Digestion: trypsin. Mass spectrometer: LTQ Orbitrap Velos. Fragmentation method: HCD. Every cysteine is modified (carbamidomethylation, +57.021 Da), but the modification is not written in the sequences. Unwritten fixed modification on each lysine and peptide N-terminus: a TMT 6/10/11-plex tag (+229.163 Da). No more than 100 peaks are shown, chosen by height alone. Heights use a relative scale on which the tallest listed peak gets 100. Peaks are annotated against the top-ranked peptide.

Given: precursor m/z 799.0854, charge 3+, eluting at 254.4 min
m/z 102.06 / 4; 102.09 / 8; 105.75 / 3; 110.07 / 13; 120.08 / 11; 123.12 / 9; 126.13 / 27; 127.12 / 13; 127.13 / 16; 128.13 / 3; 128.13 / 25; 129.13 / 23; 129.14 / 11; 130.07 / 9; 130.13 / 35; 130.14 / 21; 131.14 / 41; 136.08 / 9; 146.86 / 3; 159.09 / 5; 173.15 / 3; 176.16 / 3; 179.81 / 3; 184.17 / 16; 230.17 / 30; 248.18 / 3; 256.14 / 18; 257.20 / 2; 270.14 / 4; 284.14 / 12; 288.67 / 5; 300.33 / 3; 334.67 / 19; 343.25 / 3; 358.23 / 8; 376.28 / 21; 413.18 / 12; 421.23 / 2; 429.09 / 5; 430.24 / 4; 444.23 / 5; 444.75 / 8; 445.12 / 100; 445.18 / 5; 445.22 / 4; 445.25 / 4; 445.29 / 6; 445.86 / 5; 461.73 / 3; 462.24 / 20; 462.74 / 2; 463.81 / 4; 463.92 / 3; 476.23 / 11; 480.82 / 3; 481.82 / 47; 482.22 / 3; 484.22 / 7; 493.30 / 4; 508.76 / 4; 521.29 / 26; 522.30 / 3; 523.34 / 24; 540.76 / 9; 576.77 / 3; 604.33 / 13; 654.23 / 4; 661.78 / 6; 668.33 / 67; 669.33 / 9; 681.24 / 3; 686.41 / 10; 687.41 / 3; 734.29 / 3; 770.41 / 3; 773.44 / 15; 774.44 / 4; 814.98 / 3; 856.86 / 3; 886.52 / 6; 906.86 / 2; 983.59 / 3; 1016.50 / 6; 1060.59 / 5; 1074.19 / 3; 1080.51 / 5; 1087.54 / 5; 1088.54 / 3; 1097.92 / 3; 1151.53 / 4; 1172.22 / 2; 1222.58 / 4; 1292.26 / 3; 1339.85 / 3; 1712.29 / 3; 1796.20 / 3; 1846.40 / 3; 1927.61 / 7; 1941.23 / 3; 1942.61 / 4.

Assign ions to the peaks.
y1 376.28; y2 523.34; y3 686.41; y4 773.44; y5 886.52; y7 1060.59; b1 358.23; b2 521.29; b3 668.33; b6 1080.51; b7 1151.53; b8 1222.58; b3-CH4SO 604.33; b6-CH4SO 1016.50; b7-CH4SO 1087.54; a2 493.30; internal-PWE 413.18; internal-PWEA 484.22; immonium E 102.06; immonium F 120.08; immonium Y 136.08; immonium W 159.09; cleaved tag 230.17; reporter ion 126.13; reporter ion 127.12; reporter ion 127.13; reporter ion 128.13; reporter ion 128.13; reporter ion 129.13; reporter ion 129.14; reporter ion 130.13; reporter ion 130.14; reporter ion 131.14; b2 M+1 522.30; b3 M+1 669.33; y3 M+1 687.41; y4 M+1 774.44; b7-CH4SO M+1 1088.54

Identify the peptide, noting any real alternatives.
QYM(+15.99)PWEAALSSLSYFK (confident)

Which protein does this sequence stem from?
Aminopeptidase N (ANPEP, P15144), residues 691 to 706.